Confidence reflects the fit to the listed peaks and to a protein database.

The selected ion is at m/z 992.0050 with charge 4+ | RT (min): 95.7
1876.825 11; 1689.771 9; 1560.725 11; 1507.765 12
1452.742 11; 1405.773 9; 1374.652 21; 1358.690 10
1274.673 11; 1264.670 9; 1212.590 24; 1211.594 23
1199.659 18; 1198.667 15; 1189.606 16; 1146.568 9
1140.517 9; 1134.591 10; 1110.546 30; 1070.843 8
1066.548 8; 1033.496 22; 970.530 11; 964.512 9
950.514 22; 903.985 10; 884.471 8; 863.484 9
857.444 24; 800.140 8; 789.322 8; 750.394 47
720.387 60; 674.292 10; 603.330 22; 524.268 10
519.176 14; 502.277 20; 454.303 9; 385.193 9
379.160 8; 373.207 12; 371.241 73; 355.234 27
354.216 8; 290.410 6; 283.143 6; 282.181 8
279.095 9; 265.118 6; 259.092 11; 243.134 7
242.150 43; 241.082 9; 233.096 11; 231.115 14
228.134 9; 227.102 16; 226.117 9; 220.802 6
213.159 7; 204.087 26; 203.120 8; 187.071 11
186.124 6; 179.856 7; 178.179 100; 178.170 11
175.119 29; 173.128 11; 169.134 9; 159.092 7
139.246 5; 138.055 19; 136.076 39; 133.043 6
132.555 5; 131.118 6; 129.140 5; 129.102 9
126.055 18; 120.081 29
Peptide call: IQLVSSTPHELSISISNVALADEGEYTC[Carbamidomethyl]SIFTMPVR (90%)
Mods: carbamidomethylation on C28
Chemical formula: C173H278N44O58S2
Monoisotopic mass: 3963.9598 Da
Intensity explained: 42%
Backbone bonds with an ion: 17 of 35
Protein's organism: Mus musculus
Observed mass: 3963.991 Da
Order not shown by the fragments: I1-Q2, S5-I13, S14-N17, V18-D22, G24-E25, P34-V35
Assignments:
- immonium F, 120.081
- immonium C(cam), 133.043
- immonium Y, 136.076
- y1, 175.119
- y3²⁺, 186.124
- b2, 242.150
- y4-NH3²⁺, 243.134
- y3-NH3, 354.216
- b3, 355.234
- y3, 371.241
- b4, 454.303
- y4, 502.277
- y5, 603.330
- y6, 750.394
- y7, 863.484
- b17²⁺, 903.985
- y8, 950.514
- y9, 1110.546
- y10, 1211.594
- y10+i, 1212.590
- b12-H2O, 1274.673
- y11, 1374.652
- b13, 1405.773
- y13, 1560.725
- y14, 1689.771

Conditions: Recorded for this sample: organism: Mus musculus; material: brain; treatment: untreated; extract: MAX glycopeptide enrichment. Protein cleavage by trypsin. Setup: Orbitrap Fusion Lumos, HCD.